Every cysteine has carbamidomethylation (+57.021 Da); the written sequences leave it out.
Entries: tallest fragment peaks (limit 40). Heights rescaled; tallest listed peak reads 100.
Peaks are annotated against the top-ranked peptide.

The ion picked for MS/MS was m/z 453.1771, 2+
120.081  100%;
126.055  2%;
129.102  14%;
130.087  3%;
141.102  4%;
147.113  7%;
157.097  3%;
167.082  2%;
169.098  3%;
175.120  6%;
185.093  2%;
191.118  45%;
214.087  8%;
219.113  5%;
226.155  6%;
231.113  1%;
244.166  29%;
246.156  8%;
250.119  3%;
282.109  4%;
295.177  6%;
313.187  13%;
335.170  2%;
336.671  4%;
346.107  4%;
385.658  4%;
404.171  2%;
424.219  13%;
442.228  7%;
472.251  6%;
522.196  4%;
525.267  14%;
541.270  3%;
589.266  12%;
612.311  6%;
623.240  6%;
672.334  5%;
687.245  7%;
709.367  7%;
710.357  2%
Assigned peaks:
m/z 147.113: y1 +K
m/z 244.166: y2 +P
m/z 687.245: y5 +M[Oxidation]ES[Phospho]
m/z 219.113: b2 +AF
m/z 129.102: y1-18
m/z 130.087: y1-17
m/z 226.155: y2-18
m/z 313.187: y3-98
m/z 442.228: y4-98
m/z 522.196: y4-18
m/z 589.266: y5-98
m/z 623.240: y5-64
m/z 191.118: a2
m/z 120.081: Imm-F
Proposed peptide: AFM[Oxidation]ES[Phospho]PK (confident)
Modifications: oxidation on M3 and phosphorylation on S5
Calculated mass: 904.3402 Da
Error: -0.6 ppm
Share of listed intensity explained: 68%
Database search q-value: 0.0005
Protein match: Proliferation marker protein Ki-67 (MKI67, P46013)
Taxon: Homo sapiens
Neutral mass: 904.340 Da
Order not shown by the fragments: A1-F2, M3-S5

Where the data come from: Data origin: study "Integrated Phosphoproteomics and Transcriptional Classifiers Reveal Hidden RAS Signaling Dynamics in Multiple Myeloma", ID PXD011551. Sample from Homo sapiens. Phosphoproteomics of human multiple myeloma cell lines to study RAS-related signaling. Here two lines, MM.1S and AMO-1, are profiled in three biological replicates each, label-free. Conditions of this sample: health: multiple myeloma; strain: MM.1S; extract: phosphopeptide enrichment (Fe3+-IMAC). Peptides were produced with trypsin as the protease. Data were collected with HCD fragmentation on Q Exactive Plus.